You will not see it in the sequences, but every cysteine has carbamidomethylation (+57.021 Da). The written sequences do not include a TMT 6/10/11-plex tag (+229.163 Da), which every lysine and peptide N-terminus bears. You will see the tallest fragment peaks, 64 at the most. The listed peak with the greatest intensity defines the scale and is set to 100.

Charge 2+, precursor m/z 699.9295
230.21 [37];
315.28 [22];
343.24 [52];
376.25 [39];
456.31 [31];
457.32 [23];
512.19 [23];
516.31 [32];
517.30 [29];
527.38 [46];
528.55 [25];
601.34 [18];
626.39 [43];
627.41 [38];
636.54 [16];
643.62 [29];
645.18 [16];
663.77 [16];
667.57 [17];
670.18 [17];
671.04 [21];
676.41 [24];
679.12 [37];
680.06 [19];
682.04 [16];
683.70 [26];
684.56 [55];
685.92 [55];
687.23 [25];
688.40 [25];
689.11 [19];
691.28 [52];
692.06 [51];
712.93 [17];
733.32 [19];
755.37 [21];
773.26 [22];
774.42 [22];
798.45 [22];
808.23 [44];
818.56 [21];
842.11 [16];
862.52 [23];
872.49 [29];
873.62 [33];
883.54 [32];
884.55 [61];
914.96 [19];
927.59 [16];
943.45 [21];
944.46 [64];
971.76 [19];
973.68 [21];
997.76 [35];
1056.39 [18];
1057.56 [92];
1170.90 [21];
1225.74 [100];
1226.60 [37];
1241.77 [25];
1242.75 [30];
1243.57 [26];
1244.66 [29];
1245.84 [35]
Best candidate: LLAVQELLDR (prob. 99%)
Mods: only the fixed ones
Monoisotopic mass: 1397.8445 Da
Backbone bonds with an ion: 5 of 9
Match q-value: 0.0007
Measured neutral mass: 1397.844 Da
Identified fragments: 691.28 precursor-H2O^2; 343.24 b1; 527.38 b3; 626.39 b4; 883.54 b6; 516.31 y4; 456.31 b2; 872.49 y7; 773.26 y6; 315.28 a1; 755.37 y6-H2O; 943.45 y8

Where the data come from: Species sampled: Homo sapiens. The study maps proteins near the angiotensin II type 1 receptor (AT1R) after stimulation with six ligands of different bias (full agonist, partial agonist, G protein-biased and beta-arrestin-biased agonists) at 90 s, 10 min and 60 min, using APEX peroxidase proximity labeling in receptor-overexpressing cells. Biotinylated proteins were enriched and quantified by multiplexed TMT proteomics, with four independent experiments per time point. The protein sample was treated with trypsin for digestion. The fragments were produced by CID. Fragment m/z values are accurate only to about 0.5.